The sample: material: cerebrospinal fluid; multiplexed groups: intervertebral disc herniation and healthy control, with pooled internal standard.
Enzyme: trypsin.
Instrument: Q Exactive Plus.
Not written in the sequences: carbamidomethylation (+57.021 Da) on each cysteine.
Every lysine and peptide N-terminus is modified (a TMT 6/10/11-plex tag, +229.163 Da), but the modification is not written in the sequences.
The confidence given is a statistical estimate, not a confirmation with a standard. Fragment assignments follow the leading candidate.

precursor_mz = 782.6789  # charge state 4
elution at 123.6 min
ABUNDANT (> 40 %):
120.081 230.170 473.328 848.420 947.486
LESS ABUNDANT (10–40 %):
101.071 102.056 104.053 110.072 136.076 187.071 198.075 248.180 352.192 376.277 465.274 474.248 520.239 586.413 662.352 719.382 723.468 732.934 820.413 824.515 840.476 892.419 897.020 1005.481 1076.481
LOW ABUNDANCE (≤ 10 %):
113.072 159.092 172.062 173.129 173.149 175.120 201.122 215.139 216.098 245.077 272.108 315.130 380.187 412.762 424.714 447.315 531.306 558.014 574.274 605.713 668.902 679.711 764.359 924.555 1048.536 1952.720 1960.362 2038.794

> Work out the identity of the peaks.
- y(1) +K, 376.277
- y(2) +P, 473.328
- y(3) +L, 586.413
- y(4) +H, 723.468
- y(5) +T, 824.515
- y(5)++, 412.762
- y(11)++, 732.934
- y(13)++ +SQ, 840.476
- y(14)++ +L, 897.020
- b(3) +GML, 531.306
- b(4) +M, 662.352
- b(5) +G, 719.382
- b(6) +E, 848.420
- b(7) +V, 947.486
- int. LS-CO, 173.129
- int. GE, 187.071
- int. LS, 201.122
- int. LT, 215.139
- int. SQ, 216.098
- int. QEG, 315.130
- immonium Q, 101.071
- immonium E, 102.056
- immonium M, 104.053
- immonium H, 110.072
- tag ion, 230.170

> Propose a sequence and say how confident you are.
GMLMGEVMSAVLSQEGIDILTHLPK [very high, 99%]

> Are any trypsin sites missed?
None present.

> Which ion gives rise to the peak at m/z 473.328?
What appears at m/z 473.328 is y(2), namely the last 2 residues (PK), charge 1+.

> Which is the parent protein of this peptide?
Complement C5 (C5, A0A8I3NVC1), residues 981 to 1005; it is shared, with other genes numbering 1.

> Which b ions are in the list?
b3, b4, b5, b6 and b7.